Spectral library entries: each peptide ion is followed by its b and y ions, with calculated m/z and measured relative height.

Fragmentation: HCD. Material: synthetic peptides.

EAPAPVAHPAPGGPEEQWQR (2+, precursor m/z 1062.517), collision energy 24
1351.639 <999>(y12) 773.394 <794>(b8) 878.432 <561>(y16++) 962.477 <546>(y18++)
1183.549 <369>(y10) 941.484 <258>(b10) 997.995 <247>(y19++) 1488.698 <157>(y13)
744.853 <137>(y13++) 636.335 <124>(b7) 780.371 <98>(y14++) 1559.735 <76>(y14)
175.119 <70>(y1) 1254.586 <66>(y11) 870.447 <66>(b9) 1755.856 <51>(y16)
1821.855 <46>(b18) 676.323 <43>(y12++)

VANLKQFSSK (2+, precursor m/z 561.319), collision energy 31
511.785 <999>(y9++) 476.267 <664>(y8++) 724.399 <633>(y6) 951.526 <449>(y8)
285.156 <433>(b3) 596.304 <350>(y5) 171.113 <338>(b2) 837.483 <293>(y7)
468.245 <207>(y4) 234.145 <198>(y2) 147.113 <161>(y1) 321.177 <150>(y3)
1022.563 <131>(y9) 398.240 <97>(b4) 419.245 <79>(y7++) 654.393 <62>(b6)
801.462 <60>(b7) 888.494 <48>(b8) 975.526 <32>(b9) 362.703 <29>(y6++)
526.335 <21>(b5)

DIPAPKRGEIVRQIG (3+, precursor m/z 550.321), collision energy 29
710.923 <999>(y13++) 626.878 <306>(y11++) 662.396 <97>(y12++) 229.118 <61>(b2)
326.171 <8>(b3) 514.304 <4>(y9++) 578.352 <4>(y10++) 685.436 <3>(y6)

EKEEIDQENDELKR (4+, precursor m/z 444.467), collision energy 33
175.119 <999>(y1) 774.410 <488>(y6) 660.367 <389>(y5) 416.298 <389>(y3)
387.709 <349>(y6++) 545.341 <344>(y4) 303.214 <337>(y2) 452.230 <336>(y7++)
573.773 <307>(y9++) 534.249 <278>(b13+++) 903.453 <271>(y7) 516.230 <233>(b4)
258.145 <162>(b2) 387.187 <146>(b3) 330.687 <138>(y5++) 208.653 <70>(y3++)
629.314 <43>(b5) 630.315 <29>(y10++) 759.358 <28>(y12++)

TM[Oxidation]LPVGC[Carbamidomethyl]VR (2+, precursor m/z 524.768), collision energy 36
687.361 <999>(y6) 249.090 <519>(b2) 800.445 <331>(y7) 491.239 <98>(y4)
344.184 <75>(y6++) 590.308 <70>(y5) 175.119 <53>(y1) 362.174 <52>(b3)
274.187 <15>(y2) 400.726 <10>(y7++) 434.218 <8>(y3) 947.480 <2>(y8)

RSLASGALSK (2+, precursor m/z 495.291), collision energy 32
147.113 <999>(y1) 643.352 <843>(b7) 234.145 <792>(y2) 756.436 <507>(b8)
843.468 <282>(b9) 572.315 <228>(b6)

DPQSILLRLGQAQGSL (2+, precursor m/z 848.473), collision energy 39
1155.684 <999>(y11) 1042.600 <739>(y10) 1355.801 <616>(y13) 428.178 <562>(b4)
929.516 <546>(y9) 341.146 <484>(b3) 213.087 <474>(b2) 1268.769 <388>(y12)
132.102 <286>(y1) 219.134 <268>(y2) 654.346 <222>(b6) 923.531 <211>(b8)
1483.859 <150>(y14) 541.262 <131>(b5) 767.430 <109>(b7) 404.214 <94>(y4)
1221.695 <79>(b11) 1093.636 <58>(b10) 1292.732 <53>(b12) 1036.615 <52>(b9)
276.155 <40>(y3) 475.251 <32>(y5) 1477.812 <30>(b14)

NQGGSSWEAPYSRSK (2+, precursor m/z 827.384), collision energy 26
737.394 <999>(y6) 808.431 <610>(y7) 706.334 <435>(y13++) 1411.660 <419>(y13)
243.109 <397>(b2) 937.474 <336>(y8) 770.363 <279>(y14++) 1123.553 <221>(y9)
1210.585 <203>(y10) 917.375 <188>(b9) 846.338 <79>(b8) 477.278 <73>(y4)
300.130 <70>(b3) 357.152 <64>(b4) 1297.617 <62>(y11) 444.184 <59>(b5)
234.145 <54>(y2) 1354.639 <54>(y12) 531.216 <47>(b6) 390.246 <39>(y3)